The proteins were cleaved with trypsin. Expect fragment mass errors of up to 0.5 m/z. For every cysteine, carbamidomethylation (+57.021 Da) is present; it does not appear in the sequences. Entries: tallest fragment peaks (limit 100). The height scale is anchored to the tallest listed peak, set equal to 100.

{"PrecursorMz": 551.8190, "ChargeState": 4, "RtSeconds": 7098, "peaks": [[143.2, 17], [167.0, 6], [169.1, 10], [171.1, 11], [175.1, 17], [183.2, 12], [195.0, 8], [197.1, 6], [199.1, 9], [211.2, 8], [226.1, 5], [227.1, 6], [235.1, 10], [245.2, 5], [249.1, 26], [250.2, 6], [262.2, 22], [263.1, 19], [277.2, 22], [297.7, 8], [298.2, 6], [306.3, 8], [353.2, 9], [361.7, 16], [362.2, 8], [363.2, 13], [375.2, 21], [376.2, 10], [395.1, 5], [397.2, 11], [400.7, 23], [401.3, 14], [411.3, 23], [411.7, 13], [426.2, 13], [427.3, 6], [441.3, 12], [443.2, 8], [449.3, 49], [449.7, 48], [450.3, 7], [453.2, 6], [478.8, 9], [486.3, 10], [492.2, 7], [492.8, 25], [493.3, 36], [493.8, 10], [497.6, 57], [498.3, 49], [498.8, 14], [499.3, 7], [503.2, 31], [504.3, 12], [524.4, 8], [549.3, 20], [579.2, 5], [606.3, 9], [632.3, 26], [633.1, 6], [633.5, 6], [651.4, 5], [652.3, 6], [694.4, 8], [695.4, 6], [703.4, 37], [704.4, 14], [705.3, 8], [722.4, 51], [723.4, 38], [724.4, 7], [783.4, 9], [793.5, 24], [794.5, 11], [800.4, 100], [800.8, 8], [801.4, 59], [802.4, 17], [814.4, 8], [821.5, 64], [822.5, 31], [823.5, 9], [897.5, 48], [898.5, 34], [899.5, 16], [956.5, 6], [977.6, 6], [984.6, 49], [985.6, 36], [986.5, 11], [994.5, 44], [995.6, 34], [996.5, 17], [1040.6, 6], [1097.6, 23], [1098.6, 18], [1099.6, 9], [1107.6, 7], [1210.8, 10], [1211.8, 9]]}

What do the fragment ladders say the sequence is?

The precursor ion (m/z 551.8190, charge 4+) has a neutral mass of 2203.247 Da.

y series, reading in from the C-terminus, initial value water plus a proton (19.018):
y1 175.1: +156.1 = R
y2 262.2: +87.1 = S
y3 375.2: +113.0 = L/I
y4 503.2: +128.0 = K/Q
y5 632.3: +129.1 = E
y6 703.4: +71.1 = A
y7 800.4: +97.0 = P
y8 897.5: +97.1 = P
y9 994.5: +97.0 = P
y10 1107.6: +113.1 = L/I
End of the y ladder to MH+: 1096.7 = a gap, left open

With a proton (1.007) as the starting point, the b ladder from the N-terminus reads:
b2 171.1: +170.1 = maybe A + V, or G + L/I; order not shown
b4 426.2: +255.1 = maybe R + V; order not shown
b(n) 722.4: +296.2 = a gap, left open
b(n) 821.5: +99.1 = V
b(n) 984.6: +163.1 = Y
b(n) 1097.6: +113.0 = L/I
b(n) 1210.8: +113.2 = L/I

Reading, N- to C-terminus: (170.1 Da)(255.1 Da)(296.2 Da)VYLLPPPAE(K/Q)LSR (unresolved stretches are given as masses). L = Leu or Ile.

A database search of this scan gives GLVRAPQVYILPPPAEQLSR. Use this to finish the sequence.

170.1 Da is GL, whose residues add up to 170.106.
255.1 Da is VR, whose residues add up to 255.170.
296.2 Da is APQ, whose residues add up to 296.148.
Whole peptide: calculated 2203.248 Da, measured 2203.247.

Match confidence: almost certain, 99%
Fragment matches:
- 143.2: a2
- 171.1: b2
- 175.1: y1
- 245.2: y2-NH3
- 249.1: b5++
- 262.2: y2
- 297.7: b6++
- 361.7: b7++
- 375.2: y3
- 400.7: y7++
- 411.3: b8++
- 426.2: b4
- 449.3: y8++
- 486.3: y4-NH3
- 492.8: b9++
- 503.2: y4
- 504.3: y4 isotope
- 549.3: b10++
- 606.3: b11++
- 632.3: y5
- 633.1: y5 isotope
- 703.4: y6
- 704.4: y6 isotope
- 722.4: b7
- 783.4: y7-NH3
- 793.5: a8
- 800.4: y7
- 821.5: b8
- 822.5: b8 isotope
- 897.5: y8
- 898.5: y8 isotope
- 956.5: a9
- 977.6: y9-NH3
- 984.6: b9
- 985.6: b9 isotope
- 994.5: y9
- 995.6: y9 isotope
- 1097.6: b10
- 1098.6: b10 isotope
- 1107.6: y10
- 1210.8: b11
- 1211.8: b11 isotope